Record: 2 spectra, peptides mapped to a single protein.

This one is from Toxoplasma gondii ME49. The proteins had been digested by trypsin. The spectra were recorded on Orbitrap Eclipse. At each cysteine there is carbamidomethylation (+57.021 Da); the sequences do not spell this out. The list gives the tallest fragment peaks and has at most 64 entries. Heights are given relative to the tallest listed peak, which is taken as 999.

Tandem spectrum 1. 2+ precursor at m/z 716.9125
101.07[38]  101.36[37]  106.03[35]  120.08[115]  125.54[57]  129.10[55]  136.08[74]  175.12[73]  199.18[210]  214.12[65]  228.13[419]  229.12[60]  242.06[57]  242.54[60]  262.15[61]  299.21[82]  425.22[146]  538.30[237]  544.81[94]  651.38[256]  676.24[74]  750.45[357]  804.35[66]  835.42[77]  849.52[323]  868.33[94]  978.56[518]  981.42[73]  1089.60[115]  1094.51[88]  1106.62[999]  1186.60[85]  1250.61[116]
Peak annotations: 1106.62 y9+, 978.56 y8+, 228.13 b3+, 750.45 y6+, 849.52 y7+, 651.38 y5+, 538.30 y4+, 425.22 y3+, 1089.60 y9-NH3+, 544.81 y9-H2O++, 136.08 imm Y, 175.12 y1+, 262.15 y2+, 229.12 int. EV, 101.07 imm Q
Peptide: GGLVQEVVLLYSR (prob. 99%)

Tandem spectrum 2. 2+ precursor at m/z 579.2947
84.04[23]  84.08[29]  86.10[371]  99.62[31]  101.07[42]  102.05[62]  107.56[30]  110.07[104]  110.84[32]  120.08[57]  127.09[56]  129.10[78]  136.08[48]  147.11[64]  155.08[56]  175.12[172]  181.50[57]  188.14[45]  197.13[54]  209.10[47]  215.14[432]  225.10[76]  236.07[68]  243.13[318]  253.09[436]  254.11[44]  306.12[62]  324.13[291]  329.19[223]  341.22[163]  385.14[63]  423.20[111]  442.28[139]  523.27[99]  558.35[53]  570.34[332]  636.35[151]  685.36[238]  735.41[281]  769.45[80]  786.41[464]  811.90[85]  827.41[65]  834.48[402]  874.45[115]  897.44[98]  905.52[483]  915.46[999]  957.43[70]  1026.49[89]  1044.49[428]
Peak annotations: 915.46 y9+, 786.41 y8+, 215.14 a2+, 1044.49 y10+, 86.10 imm L/I, 570.34 y6+, 243.13 b2+, 685.36 y7+, 329.19 y3+, 175.12 y1+, 442.28 y4+, 897.44 y9-H2O+, 1026.49 y10-H2O+, 102.05 imm E, 155.08 int. GP, 127.09 int. GP-CO, 84.04 imm E-H2O
Peptide: IEETDGALGPR (prob. 99%)
Likely co-fragmented peptide: DHAVVIGQYR (2+, m/z 579.31): 253.09 b2+, 324.13 b3+, 423.20 b4+, 523.27 y4+, 636.35 y5+, 735.41 y6+, 834.48 y7+, 905.52 y8+

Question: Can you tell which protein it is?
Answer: PHD-finger domain-containing protein (TGME49_241850, S8F497).